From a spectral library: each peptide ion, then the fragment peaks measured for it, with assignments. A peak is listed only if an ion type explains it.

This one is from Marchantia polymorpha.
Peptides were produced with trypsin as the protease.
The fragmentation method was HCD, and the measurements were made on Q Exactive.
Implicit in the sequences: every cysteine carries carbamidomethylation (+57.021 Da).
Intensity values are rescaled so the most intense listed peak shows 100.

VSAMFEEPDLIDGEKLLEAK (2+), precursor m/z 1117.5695
* 120.081(33) (imm. F)
* 129.103(30) (y1-H2O+)
* 147.113(16) (y1+)
* 169.097(24) (b2-H2O+)
* 213.087(13) (PD internal)
* 218.150(57) (y2+)
* 240.134(60) (b3-H2O+)
* 258.145(63) (b3+)
* 277.118(32) (FE internal)
* 279.116(14) (MF internal)
* 290.118(22) (SAM internal)
* 326.172(13) (PDL internal)
* 329.182(14) (y3-H2O+)
* 347.193(20) (y3+)
* 361.190(17) (a4+)
* 389.185(24) (b4+)
* 406.161(32) (FEE internal)
* 408.160(16) (MFE internal)
* 437.187(26) (SAMF internal)
* 460.276(20) (y4+)
* 536.254(14) (b5+)
* 573.362(17) (y5+)
* 665.299(17) (b6+)
* 701.454(17) (y6+)
* 720.903(23) (y13++)
* 794.339(25) (b7+)
* 887.521(47) (y8+)
* 923.476(18) (y16++)
* 1002.549(28) (y9+)
* 1115.638(19) (y10+)
* 1440.798(100) (y13+)
* 1569.834(17) (y14+)
Posterior probability: 99%